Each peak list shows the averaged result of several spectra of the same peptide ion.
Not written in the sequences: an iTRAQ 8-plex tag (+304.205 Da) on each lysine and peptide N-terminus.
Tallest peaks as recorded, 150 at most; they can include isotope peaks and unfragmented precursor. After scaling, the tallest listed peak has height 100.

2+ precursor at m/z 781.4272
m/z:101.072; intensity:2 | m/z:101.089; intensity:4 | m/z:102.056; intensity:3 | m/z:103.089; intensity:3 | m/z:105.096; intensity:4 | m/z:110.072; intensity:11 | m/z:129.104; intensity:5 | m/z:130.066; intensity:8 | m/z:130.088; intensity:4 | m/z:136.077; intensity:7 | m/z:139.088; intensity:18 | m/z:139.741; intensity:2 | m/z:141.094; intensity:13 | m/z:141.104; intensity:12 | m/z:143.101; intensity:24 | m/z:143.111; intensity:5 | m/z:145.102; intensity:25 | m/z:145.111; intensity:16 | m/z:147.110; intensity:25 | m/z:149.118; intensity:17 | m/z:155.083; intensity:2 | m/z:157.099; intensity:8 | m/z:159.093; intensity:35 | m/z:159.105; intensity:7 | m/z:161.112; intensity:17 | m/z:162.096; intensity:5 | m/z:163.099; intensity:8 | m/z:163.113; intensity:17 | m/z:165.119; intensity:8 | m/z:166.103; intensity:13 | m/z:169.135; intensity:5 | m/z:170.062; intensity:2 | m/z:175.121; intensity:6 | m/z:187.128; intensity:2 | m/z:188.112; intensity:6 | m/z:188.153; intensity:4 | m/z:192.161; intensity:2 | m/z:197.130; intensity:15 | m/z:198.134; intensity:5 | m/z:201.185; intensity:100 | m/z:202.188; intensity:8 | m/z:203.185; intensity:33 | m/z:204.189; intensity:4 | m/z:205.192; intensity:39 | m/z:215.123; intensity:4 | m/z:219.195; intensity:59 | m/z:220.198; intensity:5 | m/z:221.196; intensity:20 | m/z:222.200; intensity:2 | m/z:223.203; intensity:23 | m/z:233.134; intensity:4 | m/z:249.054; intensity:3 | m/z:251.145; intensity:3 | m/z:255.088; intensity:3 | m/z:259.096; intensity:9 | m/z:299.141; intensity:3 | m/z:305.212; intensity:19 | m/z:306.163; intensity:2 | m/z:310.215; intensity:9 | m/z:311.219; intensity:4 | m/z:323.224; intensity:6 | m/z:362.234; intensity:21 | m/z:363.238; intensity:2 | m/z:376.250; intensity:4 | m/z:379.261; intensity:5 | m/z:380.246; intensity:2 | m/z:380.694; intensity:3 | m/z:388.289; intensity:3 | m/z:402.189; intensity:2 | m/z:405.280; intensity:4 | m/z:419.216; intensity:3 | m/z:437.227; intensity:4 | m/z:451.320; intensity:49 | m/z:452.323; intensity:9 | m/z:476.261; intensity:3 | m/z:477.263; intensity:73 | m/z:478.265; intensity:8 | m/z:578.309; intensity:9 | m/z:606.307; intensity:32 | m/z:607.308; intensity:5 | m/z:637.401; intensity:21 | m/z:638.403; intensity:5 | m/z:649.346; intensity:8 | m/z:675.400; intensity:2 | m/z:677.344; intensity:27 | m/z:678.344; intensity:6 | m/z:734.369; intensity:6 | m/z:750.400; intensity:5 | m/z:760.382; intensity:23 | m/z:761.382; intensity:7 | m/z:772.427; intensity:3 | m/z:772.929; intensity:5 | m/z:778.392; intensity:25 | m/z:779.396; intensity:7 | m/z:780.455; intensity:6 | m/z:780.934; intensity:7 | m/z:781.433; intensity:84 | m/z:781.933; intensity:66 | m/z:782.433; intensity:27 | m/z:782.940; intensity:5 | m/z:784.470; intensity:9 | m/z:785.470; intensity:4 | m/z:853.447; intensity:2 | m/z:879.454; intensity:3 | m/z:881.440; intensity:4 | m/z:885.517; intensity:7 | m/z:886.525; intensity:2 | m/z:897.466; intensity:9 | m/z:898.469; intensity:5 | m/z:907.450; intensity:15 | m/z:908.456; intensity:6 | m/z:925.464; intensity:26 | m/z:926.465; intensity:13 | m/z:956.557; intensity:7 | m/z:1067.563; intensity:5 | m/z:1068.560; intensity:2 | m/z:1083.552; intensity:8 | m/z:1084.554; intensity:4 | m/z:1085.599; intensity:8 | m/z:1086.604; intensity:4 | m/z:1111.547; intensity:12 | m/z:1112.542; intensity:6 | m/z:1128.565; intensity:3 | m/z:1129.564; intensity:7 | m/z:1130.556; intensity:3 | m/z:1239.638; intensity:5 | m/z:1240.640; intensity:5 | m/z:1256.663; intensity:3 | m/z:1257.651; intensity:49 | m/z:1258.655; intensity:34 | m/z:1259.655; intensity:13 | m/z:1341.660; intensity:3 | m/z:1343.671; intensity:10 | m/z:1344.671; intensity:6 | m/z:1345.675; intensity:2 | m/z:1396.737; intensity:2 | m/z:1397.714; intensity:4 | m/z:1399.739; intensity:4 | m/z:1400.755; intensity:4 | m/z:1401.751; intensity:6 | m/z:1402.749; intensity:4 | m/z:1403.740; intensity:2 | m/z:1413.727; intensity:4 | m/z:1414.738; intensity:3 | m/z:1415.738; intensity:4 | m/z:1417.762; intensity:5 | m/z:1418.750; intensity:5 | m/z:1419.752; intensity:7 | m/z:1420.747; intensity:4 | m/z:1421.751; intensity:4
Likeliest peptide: GDEATFWK, probability 0.99
Intensity explained: 43%
Bonds covered: 7 of 7
Protein: Anaerobic ribonucleoside-triphosphate reductase (nrdD, P28903)
Marked peaks:
102.06 → imm(E)
159.09 → imm(W)
305.21 → whole tag
362.23 → b1
363.24 → b1+i
451.32 → y1
452.32 → y1+i
477.26 → b2
478.27 → b2+i
578.31 → a3
606.31 → b3
607.31 → b3+i
637.40 → y2
638.40 → y2+i
649.35 → a4
677.34 → b4
678.34 → b4+i
750.40 → a5
760.38 → b5-H2O
761.38 → b5-H2O+i
772.43 → p-H2O^2
772.93 → p-H2O^2+i
778.39 → b5
779.40 → b5+i
781.43 → p^2
781.93 → p^2+i
782.43 → p^2+2i
782.94 → p^2+3i
784.47 → y3
785.47 → y3+i
885.52 → y4
886.53 → y4+i
897.47 → a6
898.47 → a6+i
907.45 → b6-H2O
908.46 → b6-H2O+i
925.46 → b6
926.47 → b6+i
956.56 → y5
1083.55 → a7
1084.55 → a7+i
1085.60 → y6
1086.60 → y6+i
1111.55 → b7
1112.54 → b7+i

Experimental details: The sample under study is from Escherichia coli. How were the ions fragmented? By HCD.